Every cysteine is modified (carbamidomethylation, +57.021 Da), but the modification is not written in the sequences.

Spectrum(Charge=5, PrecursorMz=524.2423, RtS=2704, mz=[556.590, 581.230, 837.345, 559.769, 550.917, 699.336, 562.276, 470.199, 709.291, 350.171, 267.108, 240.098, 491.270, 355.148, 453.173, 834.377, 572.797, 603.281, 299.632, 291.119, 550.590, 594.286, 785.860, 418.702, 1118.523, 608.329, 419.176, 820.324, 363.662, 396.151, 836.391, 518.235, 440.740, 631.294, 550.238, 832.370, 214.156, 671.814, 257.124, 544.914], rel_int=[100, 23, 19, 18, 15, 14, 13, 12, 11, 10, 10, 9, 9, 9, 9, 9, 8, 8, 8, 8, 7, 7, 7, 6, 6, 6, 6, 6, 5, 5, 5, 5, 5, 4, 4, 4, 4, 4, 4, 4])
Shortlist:
  HEEGQQQLPGGNHSPGQHHMQQR, probability 0.99
Modifications: none
Precursor error: +0.1 ppm
Bond coverage: 14 of 22
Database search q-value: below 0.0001
Protein's organism: Nematostella vectensis
Order not shown by the fragments: H1-E2, G10-N12, P15-Q17, M20-R23
Peak identities: 562.276 = y4 | 699.336 = y5 | 350.171 = y5²⁺ | 836.391 = y6 | 418.702 = y6²⁺ | 1118.523 = y9 | 559.769 = y9²⁺ | 603.281 = y10²⁺ | 671.814 = y11²⁺ | 785.860 = y14²⁺ | 834.377 = y15²⁺ | 556.590 = y15³⁺ | 594.286 = y16³⁺ | 267.108 = b2 | 396.151 = b3 | 453.173 = b4 | 581.230 = b5 | 291.119 = b5²⁺ | 709.291 = b6 | 355.148 = b6²⁺ | 837.345 = b7 | 419.176 = b7²⁺ | 820.324 = b7-NH3 | 257.124 = int. QQ | 550.238 = int. PGGNHS

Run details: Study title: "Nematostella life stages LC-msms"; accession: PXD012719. Taxonomy: Nematostella vectensis. Digestion of the proteins employed trypsin. These are HCD spectra acquired on Q Exactive.